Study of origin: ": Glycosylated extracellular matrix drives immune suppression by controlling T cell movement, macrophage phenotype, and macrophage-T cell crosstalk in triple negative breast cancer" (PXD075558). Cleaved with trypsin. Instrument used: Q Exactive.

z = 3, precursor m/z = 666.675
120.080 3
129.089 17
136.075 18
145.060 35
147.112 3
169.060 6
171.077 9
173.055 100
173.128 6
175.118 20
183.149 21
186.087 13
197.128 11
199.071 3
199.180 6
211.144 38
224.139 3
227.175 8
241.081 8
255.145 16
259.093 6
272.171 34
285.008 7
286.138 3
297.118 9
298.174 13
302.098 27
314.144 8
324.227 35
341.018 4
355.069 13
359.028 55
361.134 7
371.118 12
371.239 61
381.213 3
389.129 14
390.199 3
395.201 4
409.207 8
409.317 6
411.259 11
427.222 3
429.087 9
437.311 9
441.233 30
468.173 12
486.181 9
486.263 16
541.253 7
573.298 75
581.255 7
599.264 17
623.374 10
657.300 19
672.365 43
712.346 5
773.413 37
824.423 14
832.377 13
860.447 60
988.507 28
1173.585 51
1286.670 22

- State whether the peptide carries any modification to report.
  Yes; carbamylation on the N-terminus.

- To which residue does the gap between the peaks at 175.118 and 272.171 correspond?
  The residue mass of proline (P) is 97.053, which matches the gap of 97.053.

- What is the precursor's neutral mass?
  1997.003 Da, the result of (m/z minus 1.00728) times 3.

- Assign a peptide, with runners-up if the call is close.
  [Carbamyl]-EESPLLIGQQSTVSDVPR [highly likely]

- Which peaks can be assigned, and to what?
  y1 +R 175.12
y2 +P 272.17
y3 +V 371.24
y4 +D 486.26
y5 +S 573.30
y6 +V 672.37
y7 +T 773.41
y8 +S 860.45
y9 +Q 988.51
y11 +GQ 1173.59
y12 +I 1286.67
b1 +[Carbamyl]-E 173.06
b2 +E 302.10
b3 +S 389.13
b4 +P 486.18
b5 +L 599.26
b6 +L 712.35
y2-17 255.15
b3-18 371.12
b4-18 468.17
b5-18 581.26
a1 145.06
a3 361.13
int(PL-28) 183.15
int(GQ) 186.09
int(VP) 197.13
int(LL-28) 199.18
int(PL) 211.14
int(LL) 227.18
int(SPL) 298.17
int(GQQ) 314.14
int(PLL) 324.23
int(SPLL) 411.26
int(PLLI) 437.31